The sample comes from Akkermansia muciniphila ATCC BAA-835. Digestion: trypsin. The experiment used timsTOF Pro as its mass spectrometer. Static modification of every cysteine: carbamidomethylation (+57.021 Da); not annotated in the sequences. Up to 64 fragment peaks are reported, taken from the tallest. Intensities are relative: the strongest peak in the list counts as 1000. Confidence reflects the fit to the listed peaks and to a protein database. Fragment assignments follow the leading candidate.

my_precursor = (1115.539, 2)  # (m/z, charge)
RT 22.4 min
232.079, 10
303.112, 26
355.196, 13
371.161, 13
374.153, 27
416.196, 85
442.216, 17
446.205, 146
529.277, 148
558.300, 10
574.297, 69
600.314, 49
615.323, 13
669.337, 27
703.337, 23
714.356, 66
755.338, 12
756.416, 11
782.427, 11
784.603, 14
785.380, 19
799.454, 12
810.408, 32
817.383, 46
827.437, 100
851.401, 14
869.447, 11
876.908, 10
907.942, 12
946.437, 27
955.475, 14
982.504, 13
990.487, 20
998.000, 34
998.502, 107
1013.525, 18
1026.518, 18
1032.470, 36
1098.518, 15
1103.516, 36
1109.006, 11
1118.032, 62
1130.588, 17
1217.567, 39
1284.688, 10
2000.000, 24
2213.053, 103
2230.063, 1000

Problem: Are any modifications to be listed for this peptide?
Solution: No reportable modification.

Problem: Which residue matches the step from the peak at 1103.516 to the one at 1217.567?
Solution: The step is 114.051; asparagine (N) has residue mass 114.043 and matches it.

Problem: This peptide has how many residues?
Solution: Number of residues: 20.

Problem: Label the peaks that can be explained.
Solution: 446.205 = y4, 574.297 = y5 +K, 703.337 = y6 +E, 817.383 = y7 +N, 1032.470 = y9 +SQ, 1103.516 = y10 +A, 1217.567 = y11 +N, 851.401 = y15 2+, 907.942 = y16 2+ +I, 232.079 = b2 +CA, 303.112 = b3 +A, 416.196 = b4 +I, 529.277 = b5 +I, 600.314 = b6 +A, 714.356 = b7 +N, 827.437 = b8 +L, 1013.525 = b9 +W, 998.000 = b18 2+, 1026.518 = b19 2+ +G, 955.475 = y17-H2O 2+, 810.408 = b8-NH3, 2230.063 = parent, 355.196 = EKP internal

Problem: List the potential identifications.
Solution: CAAIIANLWNASQNEKPIGC
Estimated confidence: firm, 99%
Close rivals: nothing close

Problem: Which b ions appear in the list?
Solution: b2, b3, b4, b5, b6, b7, b8, b9, b18 and b19.

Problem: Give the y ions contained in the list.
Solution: y4, y5, y6, y7, y9, y10, y11, y15 and y16.

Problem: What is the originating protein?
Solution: Glutamate decarboxylase (Amuc_0372, B2UN99), residues 100 to 119.